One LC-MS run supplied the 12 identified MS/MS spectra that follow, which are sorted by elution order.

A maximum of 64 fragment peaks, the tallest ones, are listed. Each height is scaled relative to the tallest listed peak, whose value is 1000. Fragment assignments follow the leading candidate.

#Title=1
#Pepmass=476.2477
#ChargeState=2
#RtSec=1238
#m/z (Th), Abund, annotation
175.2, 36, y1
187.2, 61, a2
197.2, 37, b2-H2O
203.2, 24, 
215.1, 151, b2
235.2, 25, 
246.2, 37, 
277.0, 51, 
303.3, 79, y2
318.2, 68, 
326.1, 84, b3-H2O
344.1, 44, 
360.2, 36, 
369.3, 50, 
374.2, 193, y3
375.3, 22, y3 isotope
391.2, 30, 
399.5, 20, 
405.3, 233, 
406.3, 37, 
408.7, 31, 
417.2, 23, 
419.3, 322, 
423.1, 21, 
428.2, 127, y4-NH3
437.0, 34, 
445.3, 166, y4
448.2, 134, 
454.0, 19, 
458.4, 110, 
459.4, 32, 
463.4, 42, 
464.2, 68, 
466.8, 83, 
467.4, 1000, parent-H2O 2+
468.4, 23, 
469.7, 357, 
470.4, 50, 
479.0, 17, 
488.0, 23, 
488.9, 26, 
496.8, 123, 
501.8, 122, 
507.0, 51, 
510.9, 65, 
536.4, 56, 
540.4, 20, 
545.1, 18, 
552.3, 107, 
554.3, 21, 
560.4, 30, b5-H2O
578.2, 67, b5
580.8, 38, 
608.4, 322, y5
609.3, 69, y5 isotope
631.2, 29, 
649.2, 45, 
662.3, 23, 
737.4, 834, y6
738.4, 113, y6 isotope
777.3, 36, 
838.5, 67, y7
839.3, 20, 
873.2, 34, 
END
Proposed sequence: LTEYAAQR [0.99]

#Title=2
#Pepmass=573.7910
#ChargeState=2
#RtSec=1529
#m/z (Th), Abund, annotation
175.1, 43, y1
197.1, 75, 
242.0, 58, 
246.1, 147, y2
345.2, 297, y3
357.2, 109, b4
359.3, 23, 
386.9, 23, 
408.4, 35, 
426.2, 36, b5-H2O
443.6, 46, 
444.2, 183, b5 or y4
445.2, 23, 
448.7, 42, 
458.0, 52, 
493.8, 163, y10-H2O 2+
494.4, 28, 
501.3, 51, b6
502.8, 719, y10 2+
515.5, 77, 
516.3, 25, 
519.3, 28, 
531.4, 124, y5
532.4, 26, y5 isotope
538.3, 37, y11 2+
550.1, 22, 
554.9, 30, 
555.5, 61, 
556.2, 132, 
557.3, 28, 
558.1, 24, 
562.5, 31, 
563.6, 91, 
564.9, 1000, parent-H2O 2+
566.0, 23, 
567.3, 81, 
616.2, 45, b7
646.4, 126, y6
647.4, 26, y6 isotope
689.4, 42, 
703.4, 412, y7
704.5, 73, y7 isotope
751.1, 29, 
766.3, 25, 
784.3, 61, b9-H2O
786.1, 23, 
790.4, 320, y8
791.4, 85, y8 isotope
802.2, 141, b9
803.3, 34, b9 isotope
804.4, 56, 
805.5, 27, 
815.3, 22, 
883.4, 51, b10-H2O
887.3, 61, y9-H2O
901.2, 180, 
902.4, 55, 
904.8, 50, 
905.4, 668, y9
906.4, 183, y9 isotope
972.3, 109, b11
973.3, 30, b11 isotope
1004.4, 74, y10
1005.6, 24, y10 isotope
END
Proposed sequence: AAVDSGDSVVAR [0.99]

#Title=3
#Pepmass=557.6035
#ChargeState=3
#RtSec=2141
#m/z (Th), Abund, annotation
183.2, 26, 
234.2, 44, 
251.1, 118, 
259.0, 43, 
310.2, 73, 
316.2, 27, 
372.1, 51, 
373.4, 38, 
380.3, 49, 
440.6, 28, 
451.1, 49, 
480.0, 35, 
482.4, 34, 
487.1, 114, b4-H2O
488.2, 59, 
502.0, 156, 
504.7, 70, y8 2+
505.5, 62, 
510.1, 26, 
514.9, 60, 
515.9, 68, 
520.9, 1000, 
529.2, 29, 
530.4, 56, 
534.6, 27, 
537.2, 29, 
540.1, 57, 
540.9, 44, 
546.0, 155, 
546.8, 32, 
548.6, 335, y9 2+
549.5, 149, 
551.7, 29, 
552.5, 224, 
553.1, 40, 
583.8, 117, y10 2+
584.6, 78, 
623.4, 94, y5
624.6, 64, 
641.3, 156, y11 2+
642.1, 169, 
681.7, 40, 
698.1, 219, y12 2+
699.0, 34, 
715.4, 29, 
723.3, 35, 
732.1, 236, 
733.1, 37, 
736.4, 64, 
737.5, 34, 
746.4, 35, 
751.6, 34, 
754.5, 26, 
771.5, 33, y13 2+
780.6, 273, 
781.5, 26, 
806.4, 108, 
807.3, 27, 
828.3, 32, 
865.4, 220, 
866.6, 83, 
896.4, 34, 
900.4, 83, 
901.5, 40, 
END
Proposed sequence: EM[+15.9949]LDASKEQYEALK [0.99]

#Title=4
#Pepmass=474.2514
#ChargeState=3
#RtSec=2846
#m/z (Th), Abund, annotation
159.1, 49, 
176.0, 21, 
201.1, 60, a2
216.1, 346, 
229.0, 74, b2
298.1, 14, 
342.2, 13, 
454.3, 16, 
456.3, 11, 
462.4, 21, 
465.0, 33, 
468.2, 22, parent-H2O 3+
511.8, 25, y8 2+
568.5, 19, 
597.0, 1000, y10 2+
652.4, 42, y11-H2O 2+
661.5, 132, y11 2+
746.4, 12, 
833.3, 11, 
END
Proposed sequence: VEGLDQFVTEKR [0.90]

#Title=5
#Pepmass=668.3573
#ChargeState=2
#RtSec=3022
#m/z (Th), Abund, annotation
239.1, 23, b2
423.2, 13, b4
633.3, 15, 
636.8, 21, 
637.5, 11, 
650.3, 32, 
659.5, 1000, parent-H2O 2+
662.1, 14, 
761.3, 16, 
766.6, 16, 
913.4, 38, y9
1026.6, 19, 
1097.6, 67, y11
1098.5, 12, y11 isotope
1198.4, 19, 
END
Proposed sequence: HTAIFFGLSGTGK [0.90]

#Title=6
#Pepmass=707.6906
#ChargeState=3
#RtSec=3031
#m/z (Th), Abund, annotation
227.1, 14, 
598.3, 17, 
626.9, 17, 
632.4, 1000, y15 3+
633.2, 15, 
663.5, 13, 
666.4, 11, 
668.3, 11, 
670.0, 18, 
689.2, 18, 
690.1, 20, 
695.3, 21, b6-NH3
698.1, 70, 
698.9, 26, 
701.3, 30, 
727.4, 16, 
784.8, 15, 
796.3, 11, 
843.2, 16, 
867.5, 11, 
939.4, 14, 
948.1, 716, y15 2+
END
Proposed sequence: ILPLM[+15.9949]QEENKLQDEYNK [0.90]

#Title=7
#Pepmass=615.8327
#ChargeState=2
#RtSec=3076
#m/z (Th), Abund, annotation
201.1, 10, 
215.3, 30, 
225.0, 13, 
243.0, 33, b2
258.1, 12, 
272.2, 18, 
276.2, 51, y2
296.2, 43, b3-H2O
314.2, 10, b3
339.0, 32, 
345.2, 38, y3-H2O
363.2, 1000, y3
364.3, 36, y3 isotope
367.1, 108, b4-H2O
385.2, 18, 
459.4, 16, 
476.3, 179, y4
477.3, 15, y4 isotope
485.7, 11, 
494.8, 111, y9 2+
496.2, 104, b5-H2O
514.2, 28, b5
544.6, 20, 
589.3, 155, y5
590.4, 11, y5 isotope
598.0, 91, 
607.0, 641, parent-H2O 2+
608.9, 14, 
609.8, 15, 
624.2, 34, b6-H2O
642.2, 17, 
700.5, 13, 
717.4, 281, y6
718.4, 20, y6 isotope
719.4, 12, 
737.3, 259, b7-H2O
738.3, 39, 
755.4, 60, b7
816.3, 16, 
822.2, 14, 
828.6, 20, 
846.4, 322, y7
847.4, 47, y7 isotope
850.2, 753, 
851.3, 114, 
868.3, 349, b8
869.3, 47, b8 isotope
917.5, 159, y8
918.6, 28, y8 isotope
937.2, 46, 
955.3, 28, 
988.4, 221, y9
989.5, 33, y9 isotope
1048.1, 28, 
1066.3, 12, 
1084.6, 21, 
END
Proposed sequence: ELAAEQLISEK [0.99]

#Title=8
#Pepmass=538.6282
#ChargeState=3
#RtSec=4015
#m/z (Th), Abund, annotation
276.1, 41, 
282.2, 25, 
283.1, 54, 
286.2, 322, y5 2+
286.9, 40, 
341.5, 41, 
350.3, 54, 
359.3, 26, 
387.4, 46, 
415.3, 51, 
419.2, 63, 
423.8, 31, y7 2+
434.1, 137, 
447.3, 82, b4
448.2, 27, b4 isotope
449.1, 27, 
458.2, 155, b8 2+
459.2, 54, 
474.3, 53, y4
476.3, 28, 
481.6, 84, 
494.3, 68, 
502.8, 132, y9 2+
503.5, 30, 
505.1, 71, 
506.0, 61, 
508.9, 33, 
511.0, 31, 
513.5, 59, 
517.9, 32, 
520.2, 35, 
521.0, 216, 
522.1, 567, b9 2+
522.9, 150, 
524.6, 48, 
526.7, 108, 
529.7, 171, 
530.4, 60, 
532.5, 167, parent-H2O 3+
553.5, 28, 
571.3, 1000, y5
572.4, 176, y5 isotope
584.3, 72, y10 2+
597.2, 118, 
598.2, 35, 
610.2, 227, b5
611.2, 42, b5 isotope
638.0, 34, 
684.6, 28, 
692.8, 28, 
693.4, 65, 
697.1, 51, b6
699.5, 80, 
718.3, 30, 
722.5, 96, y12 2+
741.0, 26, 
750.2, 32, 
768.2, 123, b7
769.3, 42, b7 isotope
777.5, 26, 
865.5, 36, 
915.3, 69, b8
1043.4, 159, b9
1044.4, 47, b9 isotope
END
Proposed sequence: VAYLYSAFQPSVLR [0.99]

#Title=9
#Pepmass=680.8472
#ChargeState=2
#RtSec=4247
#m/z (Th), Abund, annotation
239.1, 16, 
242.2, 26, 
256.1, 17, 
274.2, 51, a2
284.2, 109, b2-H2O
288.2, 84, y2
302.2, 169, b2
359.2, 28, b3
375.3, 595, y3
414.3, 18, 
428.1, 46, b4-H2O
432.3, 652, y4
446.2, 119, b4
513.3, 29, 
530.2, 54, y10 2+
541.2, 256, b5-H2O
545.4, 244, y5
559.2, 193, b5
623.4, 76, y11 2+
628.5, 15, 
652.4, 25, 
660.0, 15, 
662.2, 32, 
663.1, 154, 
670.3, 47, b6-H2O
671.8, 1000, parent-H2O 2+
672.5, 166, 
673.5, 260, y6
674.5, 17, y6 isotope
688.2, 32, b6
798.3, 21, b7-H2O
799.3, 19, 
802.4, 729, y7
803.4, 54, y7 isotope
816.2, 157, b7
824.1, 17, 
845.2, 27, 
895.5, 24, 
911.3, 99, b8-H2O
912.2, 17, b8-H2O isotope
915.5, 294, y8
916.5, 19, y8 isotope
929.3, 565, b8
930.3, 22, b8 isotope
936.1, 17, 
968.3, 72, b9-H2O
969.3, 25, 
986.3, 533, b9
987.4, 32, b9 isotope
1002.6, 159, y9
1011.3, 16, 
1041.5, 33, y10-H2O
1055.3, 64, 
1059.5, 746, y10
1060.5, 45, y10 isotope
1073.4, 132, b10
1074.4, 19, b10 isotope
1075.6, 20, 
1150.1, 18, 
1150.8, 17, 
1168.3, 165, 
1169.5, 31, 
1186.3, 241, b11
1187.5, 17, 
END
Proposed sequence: DWGSIEQLGSIR [0.99]

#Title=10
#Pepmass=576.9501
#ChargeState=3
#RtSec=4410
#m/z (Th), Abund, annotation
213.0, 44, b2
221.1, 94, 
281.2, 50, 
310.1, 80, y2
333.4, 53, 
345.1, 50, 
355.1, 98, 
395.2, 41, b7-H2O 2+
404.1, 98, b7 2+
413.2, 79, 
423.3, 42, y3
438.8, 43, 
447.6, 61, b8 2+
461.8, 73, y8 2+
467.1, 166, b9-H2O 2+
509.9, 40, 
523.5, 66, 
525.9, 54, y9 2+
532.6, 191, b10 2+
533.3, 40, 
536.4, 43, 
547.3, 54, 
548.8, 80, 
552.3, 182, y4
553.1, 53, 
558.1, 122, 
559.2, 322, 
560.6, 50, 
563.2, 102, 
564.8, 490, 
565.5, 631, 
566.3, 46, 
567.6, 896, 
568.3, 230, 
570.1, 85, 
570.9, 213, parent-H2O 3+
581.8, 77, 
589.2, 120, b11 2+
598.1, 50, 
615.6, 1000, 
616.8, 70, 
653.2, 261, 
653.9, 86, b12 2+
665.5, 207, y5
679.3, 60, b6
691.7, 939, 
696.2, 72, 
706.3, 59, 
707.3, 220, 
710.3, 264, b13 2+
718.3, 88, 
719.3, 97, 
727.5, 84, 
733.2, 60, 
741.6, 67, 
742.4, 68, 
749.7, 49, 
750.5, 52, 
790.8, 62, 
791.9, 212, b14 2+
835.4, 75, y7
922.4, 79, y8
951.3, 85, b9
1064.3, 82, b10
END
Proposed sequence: DPSTDYQSGLLELYK [0.90]

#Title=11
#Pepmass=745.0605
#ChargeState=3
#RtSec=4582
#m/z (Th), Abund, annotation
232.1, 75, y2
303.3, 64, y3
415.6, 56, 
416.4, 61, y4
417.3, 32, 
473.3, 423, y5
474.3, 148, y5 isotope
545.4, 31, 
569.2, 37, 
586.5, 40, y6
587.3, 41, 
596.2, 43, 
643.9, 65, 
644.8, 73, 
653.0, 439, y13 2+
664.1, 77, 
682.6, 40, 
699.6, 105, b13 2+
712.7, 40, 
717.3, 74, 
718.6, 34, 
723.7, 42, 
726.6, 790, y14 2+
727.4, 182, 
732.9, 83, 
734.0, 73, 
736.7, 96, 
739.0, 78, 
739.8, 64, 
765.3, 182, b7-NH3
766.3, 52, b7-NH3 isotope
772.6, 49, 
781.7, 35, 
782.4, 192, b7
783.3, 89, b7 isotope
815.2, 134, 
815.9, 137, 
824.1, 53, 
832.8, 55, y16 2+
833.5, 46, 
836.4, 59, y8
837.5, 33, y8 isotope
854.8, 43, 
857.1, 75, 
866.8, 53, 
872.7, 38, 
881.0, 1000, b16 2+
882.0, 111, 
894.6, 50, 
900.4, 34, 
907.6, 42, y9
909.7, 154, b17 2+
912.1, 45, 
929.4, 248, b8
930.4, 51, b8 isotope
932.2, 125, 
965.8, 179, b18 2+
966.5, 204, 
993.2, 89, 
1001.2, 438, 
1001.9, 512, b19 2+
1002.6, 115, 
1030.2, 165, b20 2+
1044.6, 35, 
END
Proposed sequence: LDNLLNVFPDNAASYLGLAGR [0.99]

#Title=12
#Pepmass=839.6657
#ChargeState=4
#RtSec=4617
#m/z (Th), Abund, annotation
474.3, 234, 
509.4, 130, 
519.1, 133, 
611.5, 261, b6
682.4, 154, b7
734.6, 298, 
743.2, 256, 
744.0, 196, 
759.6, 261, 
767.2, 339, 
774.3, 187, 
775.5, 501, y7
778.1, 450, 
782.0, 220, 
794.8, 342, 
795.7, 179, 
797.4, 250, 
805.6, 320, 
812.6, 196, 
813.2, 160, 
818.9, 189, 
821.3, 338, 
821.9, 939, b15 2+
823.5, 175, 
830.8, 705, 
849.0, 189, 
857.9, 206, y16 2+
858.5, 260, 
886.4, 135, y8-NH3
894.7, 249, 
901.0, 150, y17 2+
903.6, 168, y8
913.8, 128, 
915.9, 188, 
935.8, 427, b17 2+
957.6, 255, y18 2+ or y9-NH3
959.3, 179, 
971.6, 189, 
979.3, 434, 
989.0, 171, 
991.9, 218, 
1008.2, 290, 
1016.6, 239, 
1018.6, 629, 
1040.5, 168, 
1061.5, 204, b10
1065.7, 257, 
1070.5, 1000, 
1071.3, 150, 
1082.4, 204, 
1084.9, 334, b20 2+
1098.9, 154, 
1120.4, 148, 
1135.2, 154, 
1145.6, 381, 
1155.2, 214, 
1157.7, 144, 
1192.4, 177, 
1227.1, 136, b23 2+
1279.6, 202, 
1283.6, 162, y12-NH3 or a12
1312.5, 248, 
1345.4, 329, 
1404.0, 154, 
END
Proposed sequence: AVDPEVASEYSYMLSDIGQIVNAQEIIDGTK [0.90]

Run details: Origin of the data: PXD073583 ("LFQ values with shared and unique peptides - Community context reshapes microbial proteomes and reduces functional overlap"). Experimental condition: medium: YCFA medium. Digestion protease: trypsin. The data were collected using CID fragmentation. MS2 resolution: low (0.5 m/z tolerance).